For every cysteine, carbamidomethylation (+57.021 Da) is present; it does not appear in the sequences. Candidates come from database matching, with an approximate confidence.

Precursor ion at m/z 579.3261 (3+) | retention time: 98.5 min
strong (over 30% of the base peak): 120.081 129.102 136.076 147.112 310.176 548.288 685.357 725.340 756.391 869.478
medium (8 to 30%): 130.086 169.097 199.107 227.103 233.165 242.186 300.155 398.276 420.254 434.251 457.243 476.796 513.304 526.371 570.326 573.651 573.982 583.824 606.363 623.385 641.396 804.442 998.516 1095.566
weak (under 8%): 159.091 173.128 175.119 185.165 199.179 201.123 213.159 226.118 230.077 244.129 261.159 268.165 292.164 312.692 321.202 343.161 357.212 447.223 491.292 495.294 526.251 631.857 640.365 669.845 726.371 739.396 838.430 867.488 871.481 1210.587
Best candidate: KGVLKDPEIADLFYK
Probability: 99%
PTMs: none
Molecular formula: C82H130N18O23
Calculated mass: 1734.9556 Da
Matched intensity: 84%
Protein match: Serine/threonine-protein kinase TAO3 (TAOK3, Q9H2K8)
Precursor neutral mass: 1734.956 Da
What each peak is: 120.08 is imm(F), 129.10 is y1-H2O, 130.09 is y1-NH3, 136.08 is imm(Y), 147.11 is y1, 169.10 is b2-NH3, 185.17 is int VL-CO, 199.11 is int PE-CO, 213.16 is int VL, 227.10 is int PE, 233.17 is int LF-CO, 242.19 is int LK, 244.13 is int KD, 261.16 is int LF, 268.17 is b3-NH3, 292.16 is y2-H2O, 300.16 is int IAD, 310.18 is y2, 312.69 is b6-NH3^2+, 321.20 is b6^2+, 357.21 is int LKD, 398.28 is b4, 434.25 is b8^2+, 447.22 is int ADLF, 457.24 is y3, 526.25 is int PEIAD, 526.37 is b5, 548.29 is y9^2+, 570.33 is y4, 573.65 is prec-NH3^3+, 573.98 is prec-NH3^3+ isotope, 583.82 is b11^2+, 623.39 is b6-H2O, 631.86 is b12-NH3^2+, 640.37 is b12^2+, 641.40 is b6, 669.85 is y11^2+, 685.36 is y5, 756.39 is y6, 804.44 is y14^2+, 867.49 is b8, 869.48 is y7, 998.52 is y8, 1095.57 is y9, 1210.59 is y10

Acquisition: organism=Homo sapiens. Experimental condition: strain: K562; treatment: none (nuclear proteome); extract: nuclear extract, FASP digest; method: label-free, SAX fractionation; fraction: SAX pH 4. The peptides come from proteins digested with trypsin. Ions fragmented via HCD.